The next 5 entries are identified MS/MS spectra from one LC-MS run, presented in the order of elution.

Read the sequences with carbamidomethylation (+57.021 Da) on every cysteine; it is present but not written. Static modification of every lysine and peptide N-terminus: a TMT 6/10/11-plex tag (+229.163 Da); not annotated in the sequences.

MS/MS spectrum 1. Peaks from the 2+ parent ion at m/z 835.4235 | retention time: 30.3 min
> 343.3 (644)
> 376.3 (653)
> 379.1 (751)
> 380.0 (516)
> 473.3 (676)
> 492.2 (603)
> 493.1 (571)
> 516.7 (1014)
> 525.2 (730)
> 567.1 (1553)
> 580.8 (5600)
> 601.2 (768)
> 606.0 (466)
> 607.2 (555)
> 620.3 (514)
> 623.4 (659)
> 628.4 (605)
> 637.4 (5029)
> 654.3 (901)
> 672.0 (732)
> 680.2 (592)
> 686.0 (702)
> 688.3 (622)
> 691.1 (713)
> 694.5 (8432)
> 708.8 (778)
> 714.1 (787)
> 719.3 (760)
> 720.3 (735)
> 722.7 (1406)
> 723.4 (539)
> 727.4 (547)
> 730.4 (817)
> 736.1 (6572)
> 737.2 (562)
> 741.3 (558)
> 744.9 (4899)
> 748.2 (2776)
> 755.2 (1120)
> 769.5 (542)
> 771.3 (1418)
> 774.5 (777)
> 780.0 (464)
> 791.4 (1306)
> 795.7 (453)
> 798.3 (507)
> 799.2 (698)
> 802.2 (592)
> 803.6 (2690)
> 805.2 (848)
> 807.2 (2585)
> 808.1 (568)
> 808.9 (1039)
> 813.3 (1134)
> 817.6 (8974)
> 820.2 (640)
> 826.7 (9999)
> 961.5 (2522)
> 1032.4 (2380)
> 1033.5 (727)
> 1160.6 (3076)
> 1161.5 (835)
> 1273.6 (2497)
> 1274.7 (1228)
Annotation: 826.7: parent-H2O 2+, 694.5: b11 2+, 580.8: b9 2+, 637.4: b10 2+, 744.9: b12 2+, 1160.6: b9, 961.5: b7, 1273.6: b10, 1032.4: b8, 1274.7: b10 iso1, 516.7: b8 2+, 654.3: b4, 1161.5: b9 iso1, 379.1: y3-H2O, 1033.5: b8 iso1, 343.3: b1, 492.2: y4-H2O, 741.3: b5, 723.4: b5-H2O, 620.3: y5-H2O, 798.3: b6
Top candidate: LSHSSGYAQLNTY, probability 0.99
PTMs: only the fixed ones
Intensity explained: 50%
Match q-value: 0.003
Taxon: Homo sapiens

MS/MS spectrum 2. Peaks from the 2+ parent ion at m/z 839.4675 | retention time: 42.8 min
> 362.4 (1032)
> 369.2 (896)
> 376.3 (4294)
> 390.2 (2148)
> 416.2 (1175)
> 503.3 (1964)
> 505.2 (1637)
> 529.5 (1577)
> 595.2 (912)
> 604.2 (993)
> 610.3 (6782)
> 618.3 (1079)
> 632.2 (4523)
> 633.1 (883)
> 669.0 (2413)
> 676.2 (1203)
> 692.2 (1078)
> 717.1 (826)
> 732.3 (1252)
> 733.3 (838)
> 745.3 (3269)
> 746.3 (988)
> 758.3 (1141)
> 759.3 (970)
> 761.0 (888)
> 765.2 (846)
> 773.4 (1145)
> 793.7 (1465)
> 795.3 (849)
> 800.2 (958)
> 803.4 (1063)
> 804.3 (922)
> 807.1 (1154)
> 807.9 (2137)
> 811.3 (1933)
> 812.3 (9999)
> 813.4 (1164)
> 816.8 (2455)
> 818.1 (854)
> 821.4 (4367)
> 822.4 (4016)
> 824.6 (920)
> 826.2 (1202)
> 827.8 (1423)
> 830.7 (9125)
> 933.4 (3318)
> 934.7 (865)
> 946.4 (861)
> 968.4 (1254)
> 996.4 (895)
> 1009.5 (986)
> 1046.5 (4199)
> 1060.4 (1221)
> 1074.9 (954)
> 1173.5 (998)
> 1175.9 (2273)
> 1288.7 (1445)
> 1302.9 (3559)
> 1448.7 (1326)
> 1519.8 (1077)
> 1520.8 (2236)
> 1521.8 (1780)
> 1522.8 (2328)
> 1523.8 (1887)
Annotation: 830.7: parent-H2O 2+, 632.2: b3, 376.3: y1, 1046.5: y7, 933.4: y6, 745.3: b4, 390.2: b1, 503.3: b2, 505.2: y2, 1288.7: y9, 732.3: y4, 1060.4: b7, 618.3: y3, 1173.5: b8, 604.2: a3, 746.3: b4 iso1, 633.1: b3 iso1, 946.4: b6
Top candidate: CLELSNNLEK, probability 0.99
PTMs: only the fixed ones
Intensity explained: 35%
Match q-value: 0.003
Taxon: Homo sapiens

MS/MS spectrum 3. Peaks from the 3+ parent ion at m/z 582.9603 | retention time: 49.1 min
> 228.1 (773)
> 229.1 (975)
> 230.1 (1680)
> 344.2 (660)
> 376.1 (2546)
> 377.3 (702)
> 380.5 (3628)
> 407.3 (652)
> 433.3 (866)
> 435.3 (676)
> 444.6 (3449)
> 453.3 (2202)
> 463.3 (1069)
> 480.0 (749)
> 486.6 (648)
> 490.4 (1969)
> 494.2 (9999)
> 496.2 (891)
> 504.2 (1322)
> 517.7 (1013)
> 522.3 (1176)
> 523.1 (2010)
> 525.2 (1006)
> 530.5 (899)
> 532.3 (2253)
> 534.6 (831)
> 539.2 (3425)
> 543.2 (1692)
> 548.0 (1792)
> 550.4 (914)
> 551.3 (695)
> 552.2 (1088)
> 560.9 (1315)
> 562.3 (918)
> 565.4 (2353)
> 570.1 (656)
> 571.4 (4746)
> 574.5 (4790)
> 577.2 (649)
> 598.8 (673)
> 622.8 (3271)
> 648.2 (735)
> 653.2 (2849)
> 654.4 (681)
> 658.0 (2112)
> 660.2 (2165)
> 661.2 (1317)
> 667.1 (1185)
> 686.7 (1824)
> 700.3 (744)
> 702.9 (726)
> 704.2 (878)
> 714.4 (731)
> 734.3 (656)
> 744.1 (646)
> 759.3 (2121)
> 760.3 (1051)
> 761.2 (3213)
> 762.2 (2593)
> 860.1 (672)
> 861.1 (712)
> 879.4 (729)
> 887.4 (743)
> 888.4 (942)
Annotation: 494.2: b7 2+, 622.8: b10 2+, 761.2: y7, 660.2: b4, 759.3: b5 or b12 2+, 543.2: b3-H2O, 230.1: y2, 504.2: y4, 522.3: b8 2+, 704.2: y6, 887.4: b6, 860.1: y8, 344.2: y3
Top candidate: SPFVVQVGEACNPN, probability 0.90
PTMs: only the fixed ones
Intensity explained: 29%
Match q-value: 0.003
Taxon: Homo sapiens

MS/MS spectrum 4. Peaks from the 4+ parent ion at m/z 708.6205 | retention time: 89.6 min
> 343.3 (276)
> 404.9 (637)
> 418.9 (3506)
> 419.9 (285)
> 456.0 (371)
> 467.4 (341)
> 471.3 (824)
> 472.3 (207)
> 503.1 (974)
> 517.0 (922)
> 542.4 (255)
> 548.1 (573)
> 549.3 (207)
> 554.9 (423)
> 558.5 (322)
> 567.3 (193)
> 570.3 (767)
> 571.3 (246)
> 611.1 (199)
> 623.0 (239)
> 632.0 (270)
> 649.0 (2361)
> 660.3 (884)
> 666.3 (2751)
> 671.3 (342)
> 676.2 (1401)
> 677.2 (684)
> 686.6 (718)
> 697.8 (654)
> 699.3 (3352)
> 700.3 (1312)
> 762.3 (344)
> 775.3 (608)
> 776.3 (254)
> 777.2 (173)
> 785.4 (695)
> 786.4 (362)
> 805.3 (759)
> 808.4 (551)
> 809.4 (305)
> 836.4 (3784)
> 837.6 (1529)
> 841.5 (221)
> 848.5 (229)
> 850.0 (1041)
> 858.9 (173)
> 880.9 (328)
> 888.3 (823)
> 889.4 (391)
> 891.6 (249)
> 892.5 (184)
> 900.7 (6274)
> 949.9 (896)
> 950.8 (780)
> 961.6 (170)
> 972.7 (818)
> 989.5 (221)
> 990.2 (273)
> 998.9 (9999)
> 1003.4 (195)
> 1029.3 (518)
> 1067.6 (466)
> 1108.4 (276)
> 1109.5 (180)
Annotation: 998.9: y17 2+, 900.7: y15 2+, 836.4: b5, 418.9: b5 2+, 699.3: b4, 649.0: y11 2+, 676.2: y5, 700.3: b4 iso1, 850.0: y14 2+, 517.0: b7 2+, 949.9: y16 2+, 471.3: b2, 888.3: y7, 972.7: b15 2+, 570.3: b3, 785.4: y13 2+, 677.2: y5 iso1, 775.3: y6, 548.1: y4, 808.4: a5, 889.4: y7 iso1, 671.3: a4, 343.3: b1, 542.4: a3, 571.3: b3 iso1, 549.3: y4 iso1, 472.3: b2 iso1
Top candidate: LQVEHPVTECITGLDLVQEMIR plus a sodium ion in place of a proton (+21.982 Da), site not determined, probability 0.90
Taxon: Homo sapiens

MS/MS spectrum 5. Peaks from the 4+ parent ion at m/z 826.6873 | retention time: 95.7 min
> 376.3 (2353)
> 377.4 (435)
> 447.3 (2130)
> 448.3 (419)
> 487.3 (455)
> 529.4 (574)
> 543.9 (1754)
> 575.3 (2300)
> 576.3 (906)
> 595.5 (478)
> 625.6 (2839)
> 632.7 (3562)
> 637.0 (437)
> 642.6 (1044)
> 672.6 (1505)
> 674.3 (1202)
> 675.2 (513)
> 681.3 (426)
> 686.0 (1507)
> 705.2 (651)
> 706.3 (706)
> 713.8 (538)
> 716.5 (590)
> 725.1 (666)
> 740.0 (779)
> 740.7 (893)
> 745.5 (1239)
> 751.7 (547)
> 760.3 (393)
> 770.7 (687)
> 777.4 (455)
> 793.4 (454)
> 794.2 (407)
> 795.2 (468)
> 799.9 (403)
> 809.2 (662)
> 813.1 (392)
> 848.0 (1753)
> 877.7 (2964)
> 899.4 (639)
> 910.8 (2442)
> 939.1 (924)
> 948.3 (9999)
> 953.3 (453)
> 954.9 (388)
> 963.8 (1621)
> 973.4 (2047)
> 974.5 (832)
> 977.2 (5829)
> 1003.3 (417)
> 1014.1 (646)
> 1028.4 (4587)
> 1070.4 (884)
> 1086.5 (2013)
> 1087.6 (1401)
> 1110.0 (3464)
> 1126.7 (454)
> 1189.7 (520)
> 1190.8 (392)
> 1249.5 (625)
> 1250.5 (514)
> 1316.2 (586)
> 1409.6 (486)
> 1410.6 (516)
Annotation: 948.3: y16 2+, 1028.4: y17 2+, 1110.0: y18 2+, 877.7: b13 2+, 376.3: y1, 575.3: y3, 447.3: y2, 973.4: b7, 1086.5: b8, 543.9: b8 2+, 963.8: b15 2+, 1087.6: b8 iso1, 745.5: y5, 674.3: y4, 642.6: b4, 939.1: y16-H2O 2+, 576.3: y3 iso1, 1070.4: b17 2+, 974.5: b7 iso1, 899.4: y15 2+, 1249.5: b9, 529.4: b3, 1410.6: b10 iso1, 1250.5: b9 iso1, 675.2: y4 iso1, 1409.6: b10, 1126.7: b18 2+, 377.4: y1 iso1, 448.3: y2 iso1, 954.9: b15-H2O 2+
Top candidate: EGILSDEIYCPPETAVLLGSYAVQAK with a sodium ion in place of a proton (+21.982 Da) (unlocalised), probability 0.90
Taxon: Homo sapiens

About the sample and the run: The sample was prepared from Homo sapiens. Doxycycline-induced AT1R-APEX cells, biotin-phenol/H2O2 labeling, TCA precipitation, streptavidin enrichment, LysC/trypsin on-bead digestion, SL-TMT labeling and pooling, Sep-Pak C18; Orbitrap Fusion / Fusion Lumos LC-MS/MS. The sample: material: cells (streptavidin-enriched proximity-labeled proteins); genotype: doxycycline-inducible AT1R-APEX overexpression; extract: biotin-streptavidin enrichment; method: TMT multiplexed labeling, Orbitrap. Proteins were cut into peptides with trypsin. Fragmentation | CID. MS2 resolution: low (0.5 m/z tolerance).